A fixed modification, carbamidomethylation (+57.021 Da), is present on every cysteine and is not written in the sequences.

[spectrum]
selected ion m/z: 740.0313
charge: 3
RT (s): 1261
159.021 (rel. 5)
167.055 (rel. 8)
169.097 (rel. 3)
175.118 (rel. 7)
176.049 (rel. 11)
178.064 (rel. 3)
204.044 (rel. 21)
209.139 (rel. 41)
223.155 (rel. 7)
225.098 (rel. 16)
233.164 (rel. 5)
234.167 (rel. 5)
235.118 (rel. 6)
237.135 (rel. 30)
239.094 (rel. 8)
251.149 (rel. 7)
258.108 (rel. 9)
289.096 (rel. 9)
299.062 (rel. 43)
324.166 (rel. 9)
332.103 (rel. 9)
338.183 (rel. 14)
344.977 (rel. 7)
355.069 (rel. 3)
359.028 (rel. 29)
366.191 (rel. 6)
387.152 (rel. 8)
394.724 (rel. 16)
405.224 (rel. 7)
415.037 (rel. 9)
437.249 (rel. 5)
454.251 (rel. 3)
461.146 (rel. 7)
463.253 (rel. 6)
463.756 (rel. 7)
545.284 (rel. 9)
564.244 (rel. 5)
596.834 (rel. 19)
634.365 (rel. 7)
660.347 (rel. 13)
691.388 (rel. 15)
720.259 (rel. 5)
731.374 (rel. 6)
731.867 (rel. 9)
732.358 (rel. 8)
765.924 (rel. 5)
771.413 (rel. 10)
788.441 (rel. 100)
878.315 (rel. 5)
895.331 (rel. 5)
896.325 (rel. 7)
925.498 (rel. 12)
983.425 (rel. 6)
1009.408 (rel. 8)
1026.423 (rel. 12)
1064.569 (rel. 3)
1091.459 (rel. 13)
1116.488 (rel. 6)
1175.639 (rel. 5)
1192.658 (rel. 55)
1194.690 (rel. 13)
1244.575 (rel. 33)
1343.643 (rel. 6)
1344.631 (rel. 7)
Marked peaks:
  634.365 y5
  691.388 y6
  788.441 y7
  394.724 y7^2
  925.498 y8
  463.253 y8^2
  1192.658 y11
  596.834 y11^2
  204.044 b1
  332.103 b2
  461.146 b3
  1026.423 b8
  771.413 y7-17
  454.251 y8-18^2
  1175.639 y11-17
  895.331 b7-18
  896.325 b7-17
  1009.408 b8-17
  176.049 a1
  169.097 internal PA
  209.139 internal VH-28
  223.155 internal HI-28
  225.098 internal SH
  235.118 internal HP
  237.135 internal VH
  251.149 internal HI
  258.108 internal QE
  324.166 internal VSH
  338.183 internal SHI
  387.152 internal QEE
  405.224 internal PAVH
  437.249 internal VSHI
  545.284 internal PGSFR
  463.756 y8^2 M+1
Likeliest peptide: (+43.01)-CQEEVSHIPAVHPGSFRPK
Estimated probability: 0.90
Chemical formula: C96H148N30O29S
Calculated monoisotopic mass: 2217.0749 Da
Mass error: -1.3 ppm
Backbone bonds with an ion: 8 of 18
Neutral mass: 2217.072 Da
Order not fixed by the main ion series: E4-I8, P9-V11, S15-K19

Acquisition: Source organism: Homo sapiens. Pilot study comparing proteomics quantification strategies (label-free, tandem mass tag labelling and data-independent acquisition) on lung squamous cell carcinomas and adjacent lung tissues. This dataset is the label-free arm: four tumour and four adjacent non-tumour tissue samples, each split into 12 basic reversed-phase fractions and injected in duplicate. Sample conditions: material: lung tissue; clinical group: lung squamous cell carcinoma tumor; method: label-free LC-MS/MS, Q Exactive, basic reversed-phase fractionation; fraction: bRPLC fraction 07. The digest was prepared with trypsin. Ion dissociation was performed by HCD.